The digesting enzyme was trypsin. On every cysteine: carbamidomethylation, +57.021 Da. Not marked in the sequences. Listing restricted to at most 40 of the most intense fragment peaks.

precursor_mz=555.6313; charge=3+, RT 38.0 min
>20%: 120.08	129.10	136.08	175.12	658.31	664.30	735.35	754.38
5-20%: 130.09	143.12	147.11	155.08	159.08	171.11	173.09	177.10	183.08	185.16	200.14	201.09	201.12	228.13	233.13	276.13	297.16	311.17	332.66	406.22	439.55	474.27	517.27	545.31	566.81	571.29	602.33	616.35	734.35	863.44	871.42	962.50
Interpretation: GTFQVVAVKAPGYGDR - very high, 99%
PTMs: none
Calculated monoisotopic mass: 1663.8682 Da
Intensity explained: 56%
Bonds covered: 9 of 15
Residues whose order the peaks leave open: G1-T2, F3-Q4, P11-D15
Peak annotations: 120.08: immonium F | 136.08: immonium Y | 664.30: y6 | 735.35: y7 | 175.12: y1 | 566.81: y11(2+) | 276.13: FQ internal | 863.44: y8 | 616.35: y12(2+) | 143.12: VA-CO internal | 517.27: y10(2+) | 171.11: VA internal | 155.08: PG internal | 332.66: y6(2+) | 159.08: b2 | 228.13: QV internal | 474.27: FQVV internal | 200.14: KA internal | 962.50: y9